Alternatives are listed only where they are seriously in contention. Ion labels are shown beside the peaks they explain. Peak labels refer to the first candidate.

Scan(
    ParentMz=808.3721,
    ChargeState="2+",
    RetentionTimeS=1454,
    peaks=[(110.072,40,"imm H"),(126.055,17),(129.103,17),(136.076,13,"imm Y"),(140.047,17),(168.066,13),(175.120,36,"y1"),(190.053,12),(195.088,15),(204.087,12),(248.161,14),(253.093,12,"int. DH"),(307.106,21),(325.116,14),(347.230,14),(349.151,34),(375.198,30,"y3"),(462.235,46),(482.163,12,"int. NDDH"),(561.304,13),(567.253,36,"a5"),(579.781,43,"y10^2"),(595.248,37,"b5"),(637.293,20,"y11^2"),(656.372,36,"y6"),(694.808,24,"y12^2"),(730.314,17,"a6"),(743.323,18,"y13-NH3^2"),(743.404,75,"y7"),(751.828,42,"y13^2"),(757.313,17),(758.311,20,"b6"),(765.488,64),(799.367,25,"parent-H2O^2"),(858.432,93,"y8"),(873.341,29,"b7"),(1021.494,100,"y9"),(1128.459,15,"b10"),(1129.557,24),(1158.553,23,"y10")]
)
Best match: INDDHYDSPAIAER
ID confidence: near certain, 99%
Other candidates: n/a
PTMs: none
Elemental formula: C68H102N20O26
Theoretical neutral mass: 1614.7274 Da
Explained intensity: 69%
Protein match: Spectrin alpha chain, non-erythrocytic 1-like (LOC116308157, A0A6P8J9G7)
Position in protein: 1458-1471
Precursor neutral mass: 1614.730 Da

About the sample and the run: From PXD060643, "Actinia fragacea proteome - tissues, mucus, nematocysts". Organism(s): Actinia fragacea. Experimental condition: extract: SDT buffer protein extract, trypsin digest. The peptides result from digestion with trypsin. The instrument in this experiment was Q Exactive HF; ions were fragmented by HCD.